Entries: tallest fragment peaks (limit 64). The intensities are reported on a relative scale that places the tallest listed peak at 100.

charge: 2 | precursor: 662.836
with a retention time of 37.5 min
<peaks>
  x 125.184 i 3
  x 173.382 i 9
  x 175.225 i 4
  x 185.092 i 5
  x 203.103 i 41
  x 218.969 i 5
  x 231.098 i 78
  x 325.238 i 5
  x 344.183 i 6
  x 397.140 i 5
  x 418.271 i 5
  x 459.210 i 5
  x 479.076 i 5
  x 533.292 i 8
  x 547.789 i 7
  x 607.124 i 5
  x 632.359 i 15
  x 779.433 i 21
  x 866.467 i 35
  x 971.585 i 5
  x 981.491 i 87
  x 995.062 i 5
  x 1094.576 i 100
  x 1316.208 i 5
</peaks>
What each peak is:
203.103: a2
231.098: b2
344.183: b3
418.271: y4
459.210: b4
533.292: y5
547.789: y10++
632.359: y6
779.433: y7
866.467: y8
981.491: y9
1094.576: y10
Call: TEIDSFVDSLAK, 99%
PTMs: none | Molecular formula: C58H93N13O22 | Share of listed intensity explained: 87% | Cleavages seen: 7 of 11 | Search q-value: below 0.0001 | From protein: Putative glycine dehydrogenase (Decarboxylating) subunit 1 (gcvPA, A0A0D8FYA5) | Protein's organism: Ferrimicrobium acidiphilum

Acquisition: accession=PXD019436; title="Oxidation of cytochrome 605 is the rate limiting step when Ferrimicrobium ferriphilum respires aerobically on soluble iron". Sampled organism(s): Ferrimicrobium acidiphilum DSM 19497. The sample: strain: DSM 19497; material: cells. The proteins underwent trypsin digestion. Data were collected with HCD fragmentation on Orbitrap Fusion.